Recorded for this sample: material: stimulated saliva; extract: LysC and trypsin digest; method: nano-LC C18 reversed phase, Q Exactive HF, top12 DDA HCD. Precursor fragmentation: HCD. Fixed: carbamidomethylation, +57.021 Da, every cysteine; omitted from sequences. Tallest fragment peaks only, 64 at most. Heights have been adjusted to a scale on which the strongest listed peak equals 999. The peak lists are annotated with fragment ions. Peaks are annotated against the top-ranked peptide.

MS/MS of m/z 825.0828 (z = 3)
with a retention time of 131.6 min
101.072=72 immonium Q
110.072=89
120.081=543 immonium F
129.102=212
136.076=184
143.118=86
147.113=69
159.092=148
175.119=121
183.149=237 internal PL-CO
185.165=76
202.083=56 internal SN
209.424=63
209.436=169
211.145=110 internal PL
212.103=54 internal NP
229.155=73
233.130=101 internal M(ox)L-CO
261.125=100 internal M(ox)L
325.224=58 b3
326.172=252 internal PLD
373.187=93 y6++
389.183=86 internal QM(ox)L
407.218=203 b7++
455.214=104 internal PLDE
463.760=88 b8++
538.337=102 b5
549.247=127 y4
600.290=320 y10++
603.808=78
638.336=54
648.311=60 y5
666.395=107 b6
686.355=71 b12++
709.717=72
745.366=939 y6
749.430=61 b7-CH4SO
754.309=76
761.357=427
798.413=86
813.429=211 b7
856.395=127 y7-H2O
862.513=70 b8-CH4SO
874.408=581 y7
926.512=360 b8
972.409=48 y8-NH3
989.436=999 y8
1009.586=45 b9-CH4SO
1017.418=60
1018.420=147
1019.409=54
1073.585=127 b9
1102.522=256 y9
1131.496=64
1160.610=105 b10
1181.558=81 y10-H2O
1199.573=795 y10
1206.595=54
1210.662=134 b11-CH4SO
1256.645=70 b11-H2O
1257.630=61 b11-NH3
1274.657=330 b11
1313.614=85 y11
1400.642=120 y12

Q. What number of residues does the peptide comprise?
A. It has 21 residues.

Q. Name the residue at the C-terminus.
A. Valine (V)

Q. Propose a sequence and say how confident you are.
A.
1. KPVNVQM(ox)LFSNPLDEPVRDCV (confidence 99%)

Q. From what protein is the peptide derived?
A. Protein-glutamine gamma-glutamyltransferase E (TGM3, Q08188), residues 609 to 629.